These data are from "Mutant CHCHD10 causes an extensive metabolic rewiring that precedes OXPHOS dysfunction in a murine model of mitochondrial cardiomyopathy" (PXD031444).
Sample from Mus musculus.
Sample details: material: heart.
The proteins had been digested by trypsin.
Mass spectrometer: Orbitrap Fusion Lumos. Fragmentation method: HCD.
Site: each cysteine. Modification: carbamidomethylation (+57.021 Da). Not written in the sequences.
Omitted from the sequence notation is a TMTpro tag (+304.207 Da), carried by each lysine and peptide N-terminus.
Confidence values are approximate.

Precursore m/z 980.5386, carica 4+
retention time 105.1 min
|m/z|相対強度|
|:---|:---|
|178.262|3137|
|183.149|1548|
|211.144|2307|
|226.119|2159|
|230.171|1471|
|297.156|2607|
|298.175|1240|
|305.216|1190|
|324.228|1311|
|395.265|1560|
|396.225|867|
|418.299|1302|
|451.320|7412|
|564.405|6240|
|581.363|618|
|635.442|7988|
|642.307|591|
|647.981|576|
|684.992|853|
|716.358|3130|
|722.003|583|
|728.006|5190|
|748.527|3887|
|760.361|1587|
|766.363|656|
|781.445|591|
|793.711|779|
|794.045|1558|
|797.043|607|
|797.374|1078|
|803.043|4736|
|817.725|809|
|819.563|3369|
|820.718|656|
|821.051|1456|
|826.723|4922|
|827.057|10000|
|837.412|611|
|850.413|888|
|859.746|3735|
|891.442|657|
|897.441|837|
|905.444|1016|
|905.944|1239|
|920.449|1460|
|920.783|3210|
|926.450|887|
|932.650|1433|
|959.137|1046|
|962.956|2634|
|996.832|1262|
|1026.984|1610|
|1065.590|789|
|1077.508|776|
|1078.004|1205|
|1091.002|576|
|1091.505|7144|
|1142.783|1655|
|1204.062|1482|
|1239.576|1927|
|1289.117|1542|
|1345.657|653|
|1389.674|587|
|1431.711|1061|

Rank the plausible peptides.
LYAESYERDPSGHDQEPQAVLSPLIAIALK
How sure: 99%

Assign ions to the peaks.
  183.149 internal PL-CO
  211.144 internal PL
  226.119 internal PQ
  297.156 internal PQA
  298.175 internal LSP
  305.216 whole tag
  324.228 internal PLI
  395.265 internal PLIA
  396.225 internal PQAV
  418.299 b1
  451.320 y1
  564.405 y2
  581.363 b2
  635.442 y3
  642.307 b14+++
  684.992 b15+++
  716.358 b9++
  728.006 b16+++
  748.527 y4
  760.361 b17+++
  781.445 b4
  803.043 b18+++
  819.563 y5
  826.723 b19+++
  827.057 b19+++ 13C
  859.746 b20+++
  897.441 b21+++
  905.444 b13++
  905.944 b13++ 13C
  926.450 b22+++
  932.650 y6
  962.956 b14++
  1026.984 b15++
  1091.505 b16++
  1142.783 y8
  1204.062 b18++
  1239.576 b19++
  1289.117 b20++
  1345.657 b21++
  1431.711 b9